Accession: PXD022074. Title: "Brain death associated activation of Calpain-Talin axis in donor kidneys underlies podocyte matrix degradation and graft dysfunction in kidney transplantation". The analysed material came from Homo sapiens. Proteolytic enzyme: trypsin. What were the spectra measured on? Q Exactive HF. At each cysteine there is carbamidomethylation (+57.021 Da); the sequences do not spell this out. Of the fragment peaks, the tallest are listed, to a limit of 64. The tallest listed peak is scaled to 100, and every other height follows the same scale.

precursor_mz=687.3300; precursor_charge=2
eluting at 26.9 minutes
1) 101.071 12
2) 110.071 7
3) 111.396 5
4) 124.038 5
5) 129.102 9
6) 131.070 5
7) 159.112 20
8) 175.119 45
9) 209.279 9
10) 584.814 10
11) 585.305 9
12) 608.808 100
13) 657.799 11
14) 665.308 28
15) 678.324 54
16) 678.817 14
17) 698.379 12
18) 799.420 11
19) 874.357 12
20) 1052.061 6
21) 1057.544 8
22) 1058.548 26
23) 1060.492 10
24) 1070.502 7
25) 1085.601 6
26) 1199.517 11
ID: [Acetyl]-DRTCTPTPVER
Confidence in the match: medium
Labelled peaks: 175.119 is y1 | 698.379 is y6 | 799.420 is y7 | 1060.492 is y9 | 608.808 is y10^2 | 874.357 is b7 | 1070.502 is b9 | 1199.517 is b10 | 678.324 is precursor-H2O^2 | 678.817 is precursor-NH3^2